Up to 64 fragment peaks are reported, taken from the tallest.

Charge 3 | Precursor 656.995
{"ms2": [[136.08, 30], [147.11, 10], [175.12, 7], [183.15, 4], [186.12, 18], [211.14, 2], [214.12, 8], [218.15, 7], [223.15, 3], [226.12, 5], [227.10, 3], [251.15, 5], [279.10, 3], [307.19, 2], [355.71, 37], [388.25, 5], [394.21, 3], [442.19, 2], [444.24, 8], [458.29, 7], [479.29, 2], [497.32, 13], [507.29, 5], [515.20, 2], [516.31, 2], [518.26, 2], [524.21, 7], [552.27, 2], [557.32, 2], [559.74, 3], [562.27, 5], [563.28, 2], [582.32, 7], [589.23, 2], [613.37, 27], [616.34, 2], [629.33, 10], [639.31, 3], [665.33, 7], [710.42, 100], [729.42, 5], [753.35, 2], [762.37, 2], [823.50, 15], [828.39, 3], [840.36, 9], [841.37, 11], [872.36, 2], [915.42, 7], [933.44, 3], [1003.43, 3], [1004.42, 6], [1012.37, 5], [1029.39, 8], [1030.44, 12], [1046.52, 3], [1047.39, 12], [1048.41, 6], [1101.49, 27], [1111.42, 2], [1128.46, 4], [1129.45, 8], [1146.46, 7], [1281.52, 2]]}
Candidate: ESDKM[Oxidation]PDNGGVLPPGAALGK - probable, 90%
Mods: oxidation on M5 | Elemental formula: C83H137N23O30S | Theoretical neutral mass: 1967.9622 Da | Backbone bonds with an ion: 7 of 19 | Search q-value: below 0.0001 | Observed mass: 1967.963 Da
Matched peaks: 147.11 is y1, 183.15 is int. LP-28, 186.12 is y2-18, 211.14 is int. LP, 214.12 is int. GGV, 226.12 is int. PGA, 307.19 is y7(2+), 355.71 is y8(2+), 388.25 is y4, 394.21 is int. PPGAA, 442.19 is b4-18, 507.29 is int. PPGAAL, 515.20 is b10-18(2+), 516.31 is y6, 524.21 is b10(2+), 589.23 is b5-18, 613.37 is y7, 710.42 is y8, 823.50 is y9, 1029.39 is b10-18, 1047.39 is b10, 1128.46 is b11-18, 1129.45 is b11-17, 1146.46 is b11
Looks chimeric with: RGYNAYDYYNKLPEAK, charge 3, m/z 655.66; its peaks: 218.15 is y2, 444.24 is y4, 557.32 is y5, 562.27 is b5, 840.36 is b7, 1003.43 is b8

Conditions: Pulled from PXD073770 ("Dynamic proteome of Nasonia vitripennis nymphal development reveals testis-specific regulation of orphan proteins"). The material is from Nasonia vitripennis. Proteins were cut into peptides with trypsin. Analysis was carried out on Q Exactive HF.